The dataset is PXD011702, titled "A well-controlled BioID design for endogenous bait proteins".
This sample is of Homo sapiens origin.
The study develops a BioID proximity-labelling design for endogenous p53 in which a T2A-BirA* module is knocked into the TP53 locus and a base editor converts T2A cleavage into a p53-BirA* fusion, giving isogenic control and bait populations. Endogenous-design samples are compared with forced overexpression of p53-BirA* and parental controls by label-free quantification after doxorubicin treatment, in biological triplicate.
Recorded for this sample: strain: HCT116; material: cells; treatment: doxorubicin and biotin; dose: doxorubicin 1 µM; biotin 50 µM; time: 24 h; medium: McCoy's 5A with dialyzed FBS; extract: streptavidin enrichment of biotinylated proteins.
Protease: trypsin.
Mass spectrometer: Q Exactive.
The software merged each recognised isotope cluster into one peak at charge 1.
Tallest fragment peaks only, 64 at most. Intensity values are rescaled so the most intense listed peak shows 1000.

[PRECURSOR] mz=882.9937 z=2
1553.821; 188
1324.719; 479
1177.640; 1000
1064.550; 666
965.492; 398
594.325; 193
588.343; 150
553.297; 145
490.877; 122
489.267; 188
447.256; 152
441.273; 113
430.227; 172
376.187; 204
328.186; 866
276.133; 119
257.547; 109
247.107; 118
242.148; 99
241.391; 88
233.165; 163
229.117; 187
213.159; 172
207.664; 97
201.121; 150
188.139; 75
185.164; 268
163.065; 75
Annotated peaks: 185.164: a2, 201.121: y2-17, 213.159: b2, 229.117: int(DL), 276.133: int(FQ), 328.186: b3, 376.187: int(DLF), 430.227: y4-17, 441.273: b4, 447.256: y4, 489.267: int(DLFL), 588.343: b5, 594.325: y5, 965.492: y8, 1064.550: y9, 1177.640: y10, 1324.719: y11
Best hit: LVDLFLVEEIFQTAK
Match confidence: high, 99%
Not ruled out: n/a
Precursor error: +1.1 ppm
Explained intensity: 81%
Bond coverage: 8 of 14
Protein: Germinal-center associated nuclear protein (MCM3AP, O60318)
Organism: Homo sapiens
Measured neutral mass: 1763.973 Da
Peptide ends: one end was not made by the enzyme